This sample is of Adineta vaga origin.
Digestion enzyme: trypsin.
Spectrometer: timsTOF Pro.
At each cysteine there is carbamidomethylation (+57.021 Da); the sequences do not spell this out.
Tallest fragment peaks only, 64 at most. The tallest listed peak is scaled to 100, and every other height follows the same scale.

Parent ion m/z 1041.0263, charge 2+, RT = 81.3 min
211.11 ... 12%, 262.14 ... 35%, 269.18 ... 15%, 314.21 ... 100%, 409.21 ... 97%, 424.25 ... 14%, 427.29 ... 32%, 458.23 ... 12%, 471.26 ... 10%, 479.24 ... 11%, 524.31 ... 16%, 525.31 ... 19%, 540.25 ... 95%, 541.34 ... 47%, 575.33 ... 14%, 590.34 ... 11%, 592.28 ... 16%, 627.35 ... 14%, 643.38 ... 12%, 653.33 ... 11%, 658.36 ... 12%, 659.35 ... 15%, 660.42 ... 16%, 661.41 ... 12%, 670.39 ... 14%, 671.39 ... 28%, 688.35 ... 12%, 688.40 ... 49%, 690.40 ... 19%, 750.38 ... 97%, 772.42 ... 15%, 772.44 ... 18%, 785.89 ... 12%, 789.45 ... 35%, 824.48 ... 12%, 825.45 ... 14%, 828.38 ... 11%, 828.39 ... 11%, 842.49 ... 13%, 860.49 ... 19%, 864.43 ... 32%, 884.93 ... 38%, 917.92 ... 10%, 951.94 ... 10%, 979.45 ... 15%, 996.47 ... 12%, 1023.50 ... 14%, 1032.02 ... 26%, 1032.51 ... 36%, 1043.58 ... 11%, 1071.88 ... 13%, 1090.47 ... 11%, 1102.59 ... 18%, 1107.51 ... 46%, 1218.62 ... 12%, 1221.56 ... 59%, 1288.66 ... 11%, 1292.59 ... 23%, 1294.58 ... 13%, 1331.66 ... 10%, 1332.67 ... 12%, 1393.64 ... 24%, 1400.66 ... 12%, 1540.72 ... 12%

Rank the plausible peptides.
TLVLNFTANQDNPIMFDK
Est. probability: 99%

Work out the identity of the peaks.
262.14 y2, 314.21 b3, 409.21 y3, 427.29 b4, 524.31 b5-NH3, 540.25 y4, 541.34 b5, 653.33 y5, 670.39 b6-H2O, 688.40 b6, 750.38 y6, 772.42 b7-NH3, 789.45 b7, 842.49 b8-H2O, 860.49 b8, 864.43 y7, 979.45 y8, 1032.02 p-H2O^2+, 1032.51 p-NH3^2+, 1102.59 b10, 1107.51 y9, 1221.56 y10, 1292.59 y11, 1331.66 b12, 1332.67 b12 iso1, 1393.64 y12, 1540.72 y13

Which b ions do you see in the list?
b3, b4, b5, b6, b7, b8, b10 and b12.

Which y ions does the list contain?
y2, y3, y4, y5, y6, y7, y8, y9, y10, y11, y12 and y13.

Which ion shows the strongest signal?
m/z 314.21 represents b3, namely the first 3 residues (TLV), charge 1+.

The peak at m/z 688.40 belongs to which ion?
Identity of m/z 688.40: b6 - the first 6 residues (TLVLNF), charge 1+.